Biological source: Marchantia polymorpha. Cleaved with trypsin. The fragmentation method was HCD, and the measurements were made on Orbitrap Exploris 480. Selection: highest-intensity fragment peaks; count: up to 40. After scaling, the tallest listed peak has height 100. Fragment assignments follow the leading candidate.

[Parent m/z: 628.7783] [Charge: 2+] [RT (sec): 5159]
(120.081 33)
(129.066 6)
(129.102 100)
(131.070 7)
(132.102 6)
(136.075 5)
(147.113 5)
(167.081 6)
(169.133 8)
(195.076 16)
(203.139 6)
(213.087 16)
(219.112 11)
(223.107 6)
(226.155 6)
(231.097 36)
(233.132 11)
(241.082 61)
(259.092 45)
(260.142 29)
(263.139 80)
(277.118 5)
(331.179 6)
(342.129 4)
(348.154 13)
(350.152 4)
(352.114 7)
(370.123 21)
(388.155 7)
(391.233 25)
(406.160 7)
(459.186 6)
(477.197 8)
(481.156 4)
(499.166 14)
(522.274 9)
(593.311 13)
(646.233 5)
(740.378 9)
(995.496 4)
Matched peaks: {"263.139": "y2 +PF", "391.233": "y3 +K", "522.274": "y4 +M", "593.311": "y5 +A", "740.378": "y6 +F", "259.092": "b2 +EE", "241.082": "b2-H2O", "370.123": "b3-H2O", "499.166": "b4-H2O", "646.233": "b5-H2O", "231.097": "a2", "219.112": "FA internal", "226.155": "KP internal", "260.142": "MK internal", "277.118": "EF internal", "331.179": "AMK internal", "348.154": "EFA internal", "350.152": "FAM internal", "406.160": "EEF internal", "477.197": "EEFA internal", "120.081": "F immonium"}
Likeliest peptide: EEEEFAMKPF, 99%
Theoretical neutral mass: 1255.5431 Da | Backbone bonds with an ion: 6 of 9 | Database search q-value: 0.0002 | Termini: one end was not made by the enzyme | Stretches of unproven order: P9-F10